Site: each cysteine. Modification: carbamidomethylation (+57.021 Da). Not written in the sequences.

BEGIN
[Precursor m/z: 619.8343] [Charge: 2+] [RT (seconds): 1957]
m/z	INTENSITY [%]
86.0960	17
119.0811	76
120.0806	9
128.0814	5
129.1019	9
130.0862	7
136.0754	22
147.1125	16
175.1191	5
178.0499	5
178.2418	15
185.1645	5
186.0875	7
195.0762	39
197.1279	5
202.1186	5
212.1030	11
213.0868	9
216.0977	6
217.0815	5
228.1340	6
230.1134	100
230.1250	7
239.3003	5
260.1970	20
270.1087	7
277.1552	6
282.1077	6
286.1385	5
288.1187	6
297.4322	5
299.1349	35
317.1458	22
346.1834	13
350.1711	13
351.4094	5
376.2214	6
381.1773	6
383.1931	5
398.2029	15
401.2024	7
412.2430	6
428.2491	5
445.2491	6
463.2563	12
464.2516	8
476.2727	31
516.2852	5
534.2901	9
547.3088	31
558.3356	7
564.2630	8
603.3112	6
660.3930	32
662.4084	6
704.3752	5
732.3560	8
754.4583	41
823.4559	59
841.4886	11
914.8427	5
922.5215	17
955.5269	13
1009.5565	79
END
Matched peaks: b2+ (230.1134), y9+ (1009.5565), y7+ (823.4559), b3-H2O+ (299.1349), y6+ (660.3930), y5+ (547.3088), y4+ (476.2727), b3+ (317.1458), immonium Y (136.0754), y2+ (260.1970), y8+ (922.5215), immonium L/I (86.0960), y1+ (147.1125), b4-H2O+ (398.2029), int(SVY) (350.1711), int(SVYL) (463.2563), b2-H2O+ (212.1030), b2-NH3+ (213.0868), y1-H2O+ (129.1019), int(ASE-H2O) (270.1087), y1-NH3+ (130.0862), int(LASE) (401.2024), int(YL) (277.1552), int(ASE) (288.1187), int(QS) (216.0977), int(VYL) (376.2214), a2+ (202.1186), int(SE) (217.0815)
Call: TQSVYLASEIK (0.99)
Modifications: none; Molecular formula: C55H91N13O19; Calculated mass: 1237.6554 Da; Precursor mass error: -1.1 ppm; Share of listed intensity explained: 61%; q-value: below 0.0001; Residues whose order the peaks leave open: T1-Q2, S8-E9

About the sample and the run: In terms of species, the sample is from Prevotella intermedia ATCC 25611 = DSM 20706. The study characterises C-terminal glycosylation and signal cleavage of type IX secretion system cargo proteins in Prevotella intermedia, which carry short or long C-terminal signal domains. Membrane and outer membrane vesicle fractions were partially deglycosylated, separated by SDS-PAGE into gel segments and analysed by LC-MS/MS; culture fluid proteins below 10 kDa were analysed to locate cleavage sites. Conditions of this sample: strain: ATCC 25611; medium: brain-heart infusion and tryptic soy broth with hemin, vitamin K and cysteine; time: 24 h growth. The enzyme used for digestion was trypsin. The measurements were made on Orbitrap Fusion Lumos.